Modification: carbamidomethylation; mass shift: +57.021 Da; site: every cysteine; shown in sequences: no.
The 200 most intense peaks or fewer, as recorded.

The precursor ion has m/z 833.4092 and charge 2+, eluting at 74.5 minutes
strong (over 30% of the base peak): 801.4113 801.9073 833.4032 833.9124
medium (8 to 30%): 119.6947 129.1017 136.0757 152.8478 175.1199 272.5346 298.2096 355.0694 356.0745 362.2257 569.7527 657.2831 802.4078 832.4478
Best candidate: AILVMPDTM(+15.99)SMERR
Conf.: very low
Other contenders: AILVMPDTMSM(+15.99)ERR (very low)
Precursor neutral mass: 1664.804 Da
Identified fragments, taking the likeliest candidate: y1 (175.12); b3 (298.21); y9++ (569.75); precursor-CH4SO++ (801.41); precursor-CH4SO++ M+1 (801.91); precursor-CH4SO++ M+2 (802.41)

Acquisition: Sample organism: Bacillus atrophaeus ATCC 9372. The sample: strain: ATCC 9372; material: spores; extract: SDS-PAGE single band, trypsin digest. Proteolysis was carried out with trypsin. The instrument was Q Exactive HF.